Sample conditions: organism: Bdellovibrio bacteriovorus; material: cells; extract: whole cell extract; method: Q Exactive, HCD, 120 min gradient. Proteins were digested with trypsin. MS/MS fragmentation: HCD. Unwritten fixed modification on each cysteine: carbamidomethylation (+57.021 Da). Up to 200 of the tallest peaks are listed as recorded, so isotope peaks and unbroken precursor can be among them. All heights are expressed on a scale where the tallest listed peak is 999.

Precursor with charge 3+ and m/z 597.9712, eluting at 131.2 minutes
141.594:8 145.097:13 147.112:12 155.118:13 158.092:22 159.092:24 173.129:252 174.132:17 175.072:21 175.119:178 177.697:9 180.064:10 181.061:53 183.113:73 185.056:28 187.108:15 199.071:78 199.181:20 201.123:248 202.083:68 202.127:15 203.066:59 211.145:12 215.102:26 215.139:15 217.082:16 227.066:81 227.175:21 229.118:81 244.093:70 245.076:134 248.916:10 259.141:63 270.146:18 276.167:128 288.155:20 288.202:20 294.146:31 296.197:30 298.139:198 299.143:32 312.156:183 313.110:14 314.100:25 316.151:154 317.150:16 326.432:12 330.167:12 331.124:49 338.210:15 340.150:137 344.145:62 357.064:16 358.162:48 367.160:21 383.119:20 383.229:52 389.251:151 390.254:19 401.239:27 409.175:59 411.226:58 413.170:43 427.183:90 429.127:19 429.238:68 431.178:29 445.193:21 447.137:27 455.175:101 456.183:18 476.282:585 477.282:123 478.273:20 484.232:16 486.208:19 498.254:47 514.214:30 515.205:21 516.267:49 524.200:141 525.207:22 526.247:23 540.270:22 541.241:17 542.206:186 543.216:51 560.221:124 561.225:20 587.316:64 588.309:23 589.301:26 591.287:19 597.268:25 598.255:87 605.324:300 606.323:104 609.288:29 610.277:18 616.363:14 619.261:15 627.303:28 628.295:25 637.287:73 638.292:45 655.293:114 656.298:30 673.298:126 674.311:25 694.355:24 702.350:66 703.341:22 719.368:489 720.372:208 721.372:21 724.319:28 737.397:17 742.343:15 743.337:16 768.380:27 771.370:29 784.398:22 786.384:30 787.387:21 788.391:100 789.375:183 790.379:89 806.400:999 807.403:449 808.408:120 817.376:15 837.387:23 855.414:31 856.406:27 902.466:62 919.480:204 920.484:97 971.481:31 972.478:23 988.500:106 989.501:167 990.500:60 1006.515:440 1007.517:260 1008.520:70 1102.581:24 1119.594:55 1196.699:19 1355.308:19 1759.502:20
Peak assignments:
158.092  y1-17
173.129  int(SL-28)
174.132  int(SL-28) M+1
175.072  int(DS-28)
175.119  y1
183.113  int(SL-18)
185.056  int(DS-18)
199.181  int(LL-28)
201.123  int(SL)
202.083  int(SN)
202.127  int(SL) M+1
203.066  int(DS)
215.139  int(LT)
217.082  a2
227.066  b2-18
227.175  int(LL)
229.118  int(DI)
244.093  int(NE)
245.076  b2
259.141  y2-17
270.146  int(SLS-18)
276.167  y2
288.155  int(SLS)
298.139  int(IDS-18)
299.143  int(IDS-18) M+1
316.151  int(IDS)
330.167  a3
331.124  int(SNE)
340.150  b3-18
344.145  int(DID)
358.162  b3
389.251  y3
390.254  y3 M+1
401.239  int(SLLS)
429.238  int(IDSL)
431.178  int(DIDS)
455.175  b4-18
476.282  y4
477.282  y4 M+1
542.206  b5-18
560.221  b5
561.225  b5 M+1
587.316  y5-18
605.324  y5
606.323  y5 M+1
655.293  b6-18
656.298  b6-18 M+1
673.298  b6
702.350  y6-17
719.368  y6
720.372  y6 M+1
721.372  y6 M+2
768.380  b7-18
786.384  b7
787.387  b7 M+1
788.391  y7-18
789.375  y7-17
790.379  y7-17 M+1
806.400  y7
807.403  y7 M+1
808.408  y7 M+2
855.414  b8-18
902.466  y8-17
919.480  y8
920.484  y8 M+1
988.500  y9-18
989.501  y9-17
990.500  y9-17 M+1
1006.515  y9
1007.517  y9 M+1
1008.520  y9 M+2
1102.581  y10-17
1119.594  y10
Proposed peptides: {"EDIDSLLSLSNESLTR": "confident"}
Modified residues: none | Intensity explained: 79% | Species: Bdellovibrio bacteriovorus | Order taken from the database: E1-D2, D4-S5